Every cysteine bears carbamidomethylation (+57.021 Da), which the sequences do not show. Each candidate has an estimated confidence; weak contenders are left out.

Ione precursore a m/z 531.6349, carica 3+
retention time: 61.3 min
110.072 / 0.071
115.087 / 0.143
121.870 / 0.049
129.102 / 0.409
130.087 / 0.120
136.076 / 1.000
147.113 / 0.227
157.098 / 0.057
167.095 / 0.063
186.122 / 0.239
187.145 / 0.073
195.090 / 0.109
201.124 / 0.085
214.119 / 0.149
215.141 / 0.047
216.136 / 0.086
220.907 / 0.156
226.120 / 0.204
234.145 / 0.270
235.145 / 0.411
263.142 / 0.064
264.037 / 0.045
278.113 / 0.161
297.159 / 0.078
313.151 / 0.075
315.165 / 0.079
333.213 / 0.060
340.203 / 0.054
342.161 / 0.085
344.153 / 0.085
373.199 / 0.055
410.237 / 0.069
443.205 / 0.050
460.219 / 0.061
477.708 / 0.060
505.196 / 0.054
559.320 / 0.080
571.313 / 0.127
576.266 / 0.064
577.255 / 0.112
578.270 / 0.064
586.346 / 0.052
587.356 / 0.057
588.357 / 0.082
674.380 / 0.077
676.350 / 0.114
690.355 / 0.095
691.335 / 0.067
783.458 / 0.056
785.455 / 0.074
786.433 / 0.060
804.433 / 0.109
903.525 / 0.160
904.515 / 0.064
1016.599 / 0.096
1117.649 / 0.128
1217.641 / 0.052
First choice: VYNVTLVKDEVVSK
Probability correct: 99%
Lower-ranked matches: none close
Mods: none
Theoretical neutral mass: 1591.8821 Da
Error: +0.5 ppm
Bonds covered: 9 of 13
Source protein: Immunoglobulin A1 protease (iga, Q97QP7)
Position in protein: 1094-1107
Species: Streptococcus pneumoniae
Measured neutral mass: 1591.883 Da
Order not shown by the fragments: V1-Y2, N3-V4, D9-V11
Assigned peaks: 147.113 y1, 234.145 y2, 333.213 y3, 676.350 y6, 804.433 y7, 903.525 y8, 1016.599 y9, 1117.649 y10, 559.320 y10^2+, 263.142 b2, 129.102 y1-H2O, 130.087 y1-NH3, 216.136 y2-H2O, 786.433 y7-H2O, 235.145 a2, 186.122 int(NV-CO), 201.124 int(VT), 214.119 int(NV), 278.113 int(YN), 315.165 int(NVT), 136.076 Imm-Y

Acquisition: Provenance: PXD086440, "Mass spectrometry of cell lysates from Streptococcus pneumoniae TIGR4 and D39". The study covers Streptococcus pneumoniae TIGR4 and Streptococcus pneumoniae D39. The sample: strain: TIGR4; genotype: wild type; material: cell lysate; extract: size-exclusion fractions 4-5, >10 kDa, SDS-PAGE band. The sample was digested using trypsin. Data acquired on Q Exactive HF.